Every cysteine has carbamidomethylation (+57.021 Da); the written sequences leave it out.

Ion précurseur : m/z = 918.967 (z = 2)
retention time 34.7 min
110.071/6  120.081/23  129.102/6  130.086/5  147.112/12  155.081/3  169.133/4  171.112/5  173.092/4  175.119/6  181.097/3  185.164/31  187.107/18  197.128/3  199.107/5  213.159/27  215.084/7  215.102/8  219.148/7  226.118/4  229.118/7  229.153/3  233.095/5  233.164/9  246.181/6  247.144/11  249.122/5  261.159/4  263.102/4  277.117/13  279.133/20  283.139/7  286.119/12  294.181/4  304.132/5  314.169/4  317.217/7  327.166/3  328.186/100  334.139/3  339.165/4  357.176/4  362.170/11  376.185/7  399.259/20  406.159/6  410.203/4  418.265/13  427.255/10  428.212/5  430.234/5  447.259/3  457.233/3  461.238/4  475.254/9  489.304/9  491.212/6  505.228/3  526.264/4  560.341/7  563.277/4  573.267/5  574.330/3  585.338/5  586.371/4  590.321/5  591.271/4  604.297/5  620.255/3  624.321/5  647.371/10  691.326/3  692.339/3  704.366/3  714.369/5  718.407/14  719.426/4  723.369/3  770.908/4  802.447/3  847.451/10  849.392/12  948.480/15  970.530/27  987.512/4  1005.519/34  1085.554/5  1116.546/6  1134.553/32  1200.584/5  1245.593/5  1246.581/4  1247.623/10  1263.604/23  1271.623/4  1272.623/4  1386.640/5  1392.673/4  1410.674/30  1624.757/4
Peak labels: 147.112 (y1 +K) | 246.181 (y2 +V) | 317.217 (y3 +A) | 418.265 (y4 +T) | 489.304 (y5 +A) | 560.341 (y6 +A) | 647.371 (y7 +S) | 718.407 (y8 +A) | 847.451 (y9 +E) | 1005.519 (y11 +GT) | 1134.553 (y12 +E) | 1263.604 (y13 +E) | 1410.674 (y14 +F) | 1624.757 (y16 +DV) | 213.159 (b2 +VL) | 328.186 (b3 +D) | 427.255 (b4 +V) | 129.102 (y1-18) | 130.086 (y1-17) | 229.153 (y2-17) | 987.512 (y11-18) | 1116.546 (y12-18) | 1245.593 (y13-18) | 1246.581 (y13-17) | 1392.673 (y14-18) | 185.164 (a2) | 399.259 (a4) | 155.081 (int AT-18) | 171.112 (int AV) | 173.092 (int AT) | 187.107 (int DV-28) | 215.102 (int DV) | 219.148 (int VF-28) | 229.118 (int LD) | 247.144 (int VF) | 249.122 (int FE-28) | 277.117 (int FE) | 362.170 (int DVF) | 376.185 (int VFE) | 406.159 (int FEE) | 475.254 (int LDVF) | 491.212 (int DVFE) | 505.228 (int VFEE) | 120.081 (imm. F)
Matches:
  VLDVFEEGTEASAATAVK: very high, 99%
Theoretical neutral mass: 1835.9153 Da
Protein: Alpha-1-antichymotrypsin (SERPINA3, P01011)
Organism: Homo sapiens
Measured neutral mass: 1835.919 Da
Order not shown by the fragments: V1-L2, G8-T9

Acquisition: The sample material stems from Homo sapiens. Conditions of this sample: material: urine; clinical group: healthy; extract: protein fraction (ultrafiltration retentate, digested); fraction: fraction 3-5; method: LC-MS/MS, Q Exactive. The method of fragmentation was HCD.